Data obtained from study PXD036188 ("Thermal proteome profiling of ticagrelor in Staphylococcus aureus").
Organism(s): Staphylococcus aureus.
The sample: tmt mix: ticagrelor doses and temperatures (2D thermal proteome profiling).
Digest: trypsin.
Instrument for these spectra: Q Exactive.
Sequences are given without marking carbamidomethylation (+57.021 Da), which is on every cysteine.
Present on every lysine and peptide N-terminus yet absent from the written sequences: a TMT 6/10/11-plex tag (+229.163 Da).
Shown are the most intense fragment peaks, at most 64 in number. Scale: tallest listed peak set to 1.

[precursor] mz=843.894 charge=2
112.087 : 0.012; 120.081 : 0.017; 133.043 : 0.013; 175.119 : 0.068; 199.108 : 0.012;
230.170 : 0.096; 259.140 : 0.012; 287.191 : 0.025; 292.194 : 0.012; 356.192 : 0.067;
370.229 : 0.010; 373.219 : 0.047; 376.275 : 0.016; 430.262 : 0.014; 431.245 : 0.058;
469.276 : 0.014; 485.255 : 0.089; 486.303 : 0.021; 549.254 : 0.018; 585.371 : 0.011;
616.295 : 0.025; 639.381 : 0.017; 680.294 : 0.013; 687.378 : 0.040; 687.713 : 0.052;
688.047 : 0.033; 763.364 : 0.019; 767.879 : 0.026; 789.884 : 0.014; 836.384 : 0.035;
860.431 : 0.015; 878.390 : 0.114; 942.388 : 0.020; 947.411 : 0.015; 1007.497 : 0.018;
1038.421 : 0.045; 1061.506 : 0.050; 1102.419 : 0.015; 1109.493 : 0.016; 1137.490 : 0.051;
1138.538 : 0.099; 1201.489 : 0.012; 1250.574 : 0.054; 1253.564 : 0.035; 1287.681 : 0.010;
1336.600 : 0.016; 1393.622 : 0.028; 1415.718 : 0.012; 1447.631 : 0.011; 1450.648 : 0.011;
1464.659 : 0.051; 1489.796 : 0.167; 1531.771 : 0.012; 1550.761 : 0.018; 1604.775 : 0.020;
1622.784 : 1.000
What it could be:
1) GM[Oxidation]DMFDCVLPTR (99%)
Molecular formula: C68[13C]4H116N17[15N]O22S3; Calculated mass: 1685.7778 Da; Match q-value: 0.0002; Source protein: Queuine tRNA-ribosyltransferase (tgt, P66904); Observed mass: 1685.773 Da; Stretches of unproven order: P10-T11
Fragment ions: 175.119 is y1 +R, 373.219 is y3 +PT, 486.303 is y4 +L, 585.371 is y5 +V, 860.431 is y7 +DC, 1007.497 is y8 +F, 1138.538 is y9 +M, 1253.564 is y10 +D, 287.191 is b1 +G, 549.254 is b3 +M[Oxidation]D, 680.294 is b4 +M, 942.388 is b6 +FD, 1102.419 is b7 +C, 1201.489 is b8 +V, 259.140 is y2-NH3, 356.192 is y3-NH3, 469.276 is y4-NH3, 1336.600 is y11-CH4SO, 370.229 is b2-CH4SO, 485.255 is b3-CH4SO, 616.295 is b4-CH4SO, 763.364 is b5-CH4SO, 878.390 is b6-CH4SO, 1038.421 is b7-CH4SO, 1137.490 is b8-CH4SO, 1250.574 is b9-CH4SO, 1393.622 is b10-H2O, 112.087 is imm(R-NH3), 120.081 is imm(F), 133.043 is imm(C(cam)), 230.170 is cleaved tag